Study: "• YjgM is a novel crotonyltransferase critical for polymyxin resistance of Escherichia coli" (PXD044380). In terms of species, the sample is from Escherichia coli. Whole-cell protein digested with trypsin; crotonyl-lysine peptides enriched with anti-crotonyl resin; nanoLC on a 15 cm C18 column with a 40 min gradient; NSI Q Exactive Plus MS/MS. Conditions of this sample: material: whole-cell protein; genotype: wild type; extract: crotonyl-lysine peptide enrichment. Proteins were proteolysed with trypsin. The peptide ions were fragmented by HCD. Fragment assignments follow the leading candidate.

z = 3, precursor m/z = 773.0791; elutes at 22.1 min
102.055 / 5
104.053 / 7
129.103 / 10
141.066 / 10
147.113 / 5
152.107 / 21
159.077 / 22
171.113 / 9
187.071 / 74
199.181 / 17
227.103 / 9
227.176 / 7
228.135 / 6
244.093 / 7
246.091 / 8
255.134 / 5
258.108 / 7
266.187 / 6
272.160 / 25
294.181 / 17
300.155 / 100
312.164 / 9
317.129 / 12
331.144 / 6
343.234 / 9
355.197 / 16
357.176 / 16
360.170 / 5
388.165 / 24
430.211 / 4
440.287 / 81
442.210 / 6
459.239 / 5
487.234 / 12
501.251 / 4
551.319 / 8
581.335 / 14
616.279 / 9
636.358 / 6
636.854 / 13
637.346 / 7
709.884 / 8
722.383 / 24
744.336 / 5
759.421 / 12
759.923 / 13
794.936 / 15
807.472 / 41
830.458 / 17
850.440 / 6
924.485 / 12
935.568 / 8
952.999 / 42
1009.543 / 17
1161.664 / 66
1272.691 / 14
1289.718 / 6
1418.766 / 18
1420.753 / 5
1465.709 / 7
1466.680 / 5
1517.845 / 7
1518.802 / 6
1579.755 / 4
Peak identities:
y1 147.11
y2 343.23
y3 440.29
y7 807.47
y8 935.57
y10 1161.66
y10++ 581.34
y11 1289.72
y12 1418.77
y12++ 709.88
y13 1517.85
y13++ 759.42
y14++ 794.94
y15++ 830.46
y17++ 924.49
y18++ 953.00
y19++ 1009.54
b2 187.07
b3 300.16
y1-H2O 129.10
y4-NH3 551.32
y11-NH3 1272.69
y11-H2O++ 636.36
y11-NH3++ 636.85
a2 159.08
a3 272.16
int LG 171.11
int IL-CO 199.18
int PE 227.10
int IL 227.18
int LGG 228.14
int GGM 246.09
int EQ 258.11
int PK[Crotonyl]-CO 266.19
int PK[Crotonyl] 294.18
int GGMA 317.13
int GMAA 331.14
int PEK 355.20
int VEQ 357.18
immonium E 102.06
immonium M 104.05
y13++ M+1 759.92
Possible sequences:
1. GEILGGMAAVEQPEKPAAQPK[Crotonyl]K (prob. 99%)
Monoisotopic mass: 2316.2148 Da | Error: +0.3 ppm | Backbone bonds with an ion: 15 of 21 | From protein: Small ribosomal subunit protein uS3 (rpsC, P0A7V5) | Residues: 205-226 | Organism: Escherichia coli | Residues the ladder does not order: G1-E2, G6-M7, P13-E14, P16-Q19